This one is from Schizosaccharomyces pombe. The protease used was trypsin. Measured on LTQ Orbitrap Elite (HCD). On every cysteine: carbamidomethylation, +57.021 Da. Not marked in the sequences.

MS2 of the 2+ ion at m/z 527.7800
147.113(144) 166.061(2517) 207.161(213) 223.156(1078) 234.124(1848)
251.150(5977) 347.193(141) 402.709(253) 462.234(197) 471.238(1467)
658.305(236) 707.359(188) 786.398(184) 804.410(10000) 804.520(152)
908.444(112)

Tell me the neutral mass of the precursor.
1053.545 Da. Working: subtract the proton mass 1.00728 from the m/z, then multiply by 2.

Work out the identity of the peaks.
147.113 is y1, 347.193 is y3, 707.359 is y7, 804.410 is y8, 402.709 is y8++, 471.238 is y9++, 251.150 is b2, 908.444 is b9, 786.398 is y8-H2O, 462.234 is y9-H2O++, 223.156 is a2

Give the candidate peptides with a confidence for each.
1. IHPSSSVAEK | very strong, 99%

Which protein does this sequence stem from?
Pre-mRNA-splicing factor ATP-dependent RNA helicase-like protein cdc28 (cdc28, Q10752), residues 992 to 1001.

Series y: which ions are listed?
y1, y3, y7, y8 and y9.